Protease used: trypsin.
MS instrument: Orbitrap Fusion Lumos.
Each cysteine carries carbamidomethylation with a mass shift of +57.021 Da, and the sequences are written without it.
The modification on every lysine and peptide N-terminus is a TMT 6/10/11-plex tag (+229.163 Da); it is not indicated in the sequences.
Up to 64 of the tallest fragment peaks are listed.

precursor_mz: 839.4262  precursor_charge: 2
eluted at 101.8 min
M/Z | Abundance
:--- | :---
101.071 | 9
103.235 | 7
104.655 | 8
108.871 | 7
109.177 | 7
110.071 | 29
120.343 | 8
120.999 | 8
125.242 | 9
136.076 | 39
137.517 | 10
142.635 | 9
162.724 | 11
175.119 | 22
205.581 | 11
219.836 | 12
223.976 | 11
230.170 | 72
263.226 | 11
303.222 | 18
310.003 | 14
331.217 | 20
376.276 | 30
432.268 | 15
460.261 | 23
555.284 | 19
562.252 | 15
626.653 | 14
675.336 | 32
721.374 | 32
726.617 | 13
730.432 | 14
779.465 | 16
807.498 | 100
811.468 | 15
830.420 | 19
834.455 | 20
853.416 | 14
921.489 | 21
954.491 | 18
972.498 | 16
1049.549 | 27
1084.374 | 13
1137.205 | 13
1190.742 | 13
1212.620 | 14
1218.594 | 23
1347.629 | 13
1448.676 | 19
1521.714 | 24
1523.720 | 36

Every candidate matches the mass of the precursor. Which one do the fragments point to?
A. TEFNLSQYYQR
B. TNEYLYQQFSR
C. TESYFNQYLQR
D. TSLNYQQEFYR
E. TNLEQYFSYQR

A, i.e. TEFNLSQYYQR. For the b and y ions, the match counts are 10 for A, 3 for B, 5 for C, 3 for D and 4 for E.

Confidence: 0.99
Labelled peaks: 175.119 (y(1)), 1218.594 (y(9)), 1347.629 (y(10)), 331.217 (b(1)), 460.261 (b(2)), 721.374 (b(4)), 834.455 (b(5)), 921.489 (b(6)), 1049.549 (b(7)), 1212.620 (b(8)), 303.222 (a(1)), 432.268 (a(2)), 830.420 (precursor-H2O^2), 101.071 (imm. Q), 136.076 (imm. Y), 230.170 (intact tag)